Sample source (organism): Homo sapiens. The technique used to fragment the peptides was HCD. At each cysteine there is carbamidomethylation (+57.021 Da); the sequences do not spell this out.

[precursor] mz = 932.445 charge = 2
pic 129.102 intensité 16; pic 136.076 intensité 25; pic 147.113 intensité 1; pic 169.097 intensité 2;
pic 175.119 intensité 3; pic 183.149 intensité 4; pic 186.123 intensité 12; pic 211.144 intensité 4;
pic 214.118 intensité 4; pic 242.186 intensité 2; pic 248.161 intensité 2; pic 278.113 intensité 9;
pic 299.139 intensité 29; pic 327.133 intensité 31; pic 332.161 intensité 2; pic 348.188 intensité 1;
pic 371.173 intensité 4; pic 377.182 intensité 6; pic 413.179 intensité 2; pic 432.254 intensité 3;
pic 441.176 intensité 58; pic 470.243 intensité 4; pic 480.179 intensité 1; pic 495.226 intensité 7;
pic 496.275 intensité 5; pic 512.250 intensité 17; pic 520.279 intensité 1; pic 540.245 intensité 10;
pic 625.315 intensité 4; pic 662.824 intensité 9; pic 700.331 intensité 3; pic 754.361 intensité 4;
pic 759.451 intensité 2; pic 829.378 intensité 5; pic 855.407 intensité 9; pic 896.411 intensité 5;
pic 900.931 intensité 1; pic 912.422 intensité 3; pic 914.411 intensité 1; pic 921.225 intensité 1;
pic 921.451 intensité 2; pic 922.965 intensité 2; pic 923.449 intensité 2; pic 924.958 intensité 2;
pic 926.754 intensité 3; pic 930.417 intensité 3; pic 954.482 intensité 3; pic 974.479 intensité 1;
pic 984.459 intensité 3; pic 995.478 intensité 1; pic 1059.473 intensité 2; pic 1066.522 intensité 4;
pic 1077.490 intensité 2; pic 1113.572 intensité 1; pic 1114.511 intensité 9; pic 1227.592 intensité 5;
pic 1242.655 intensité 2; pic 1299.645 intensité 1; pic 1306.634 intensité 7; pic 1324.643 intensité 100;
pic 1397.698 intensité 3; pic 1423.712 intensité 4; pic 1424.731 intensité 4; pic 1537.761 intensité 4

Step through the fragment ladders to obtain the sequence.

The neutral mass calculated from the precursor m/z 932.445 and charge 2+ is 1862.875 Da.

y-ion ladder, read starting at the C-terminus, from H2O plus a proton (19.018):
y1 147.113: +128.095 = K
y2 248.161: +101.048 = T
y4 496.275: +248.114 = possibly F + T
y5 625.315: +129.040 = E
y6 754.361: +129.046 = E
y7 855.407: +101.046 = T
y8 954.482: +99.075 = V
y9 1114.511: +160.029 = C(+57.02)
y10 1227.592: +113.081 = L/I
y11 1324.643: +97.051 = P
y12 1423.712: +99.069 = V
y13 1537.761: +114.049 = N
What is left from the last y ion to MH+: 326.12 = tentatively Y + Y

Here is the b series, read from the N-terminus and starting from a proton (1.007):
b2 327.133: +326.126 = tentatively Y + Y
b3 441.176: +114.043 = N
b4 540.245: +99.069 = V

That gives [326.126]NVPLCVTEE[248.114]TK; these steps do not settle the rest. Read L as L or I.

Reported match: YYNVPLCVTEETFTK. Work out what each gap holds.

YY accounts for the 326.126 gap (calc. 326.127).
TF accounts for the 248.114 gap (calc. 248.116).
Whole peptide: calculated 1862.876 Da, measured 1862.875.

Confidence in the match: confident
Fragment matches: y11+ = 1324.64, b3+ = 441.18, b2+ = 327.13, a2+ = 299.14, imm Y = 136.08, a4+ = 512.25, y1-H2O+ = 129.10, NV-CO internal = 186.12, b4+ = 540.25, y11++ = 662.82, YN internal = 278.11, y9+ = 1114.51, y7+ = 855.41, y11-H2O+ = 1306.63, YNV internal = 377.18, y10+ = 1227.59, y4+ = 496.28, PLC internal = 371.17, y5+ = 625.32, VPLC internal = 470.24, NV internal = 214.12, y13+ = 1537.76, PL-CO internal = 183.15, y6+ = 754.36, y12+ = 1423.71, PL internal = 211.14, y8+ = 954.48, PLCVTE internal = 700.33, a3+ = 413.18, p-H2O++ = 923.45, y2+ = 248.16, y1+ = 147.11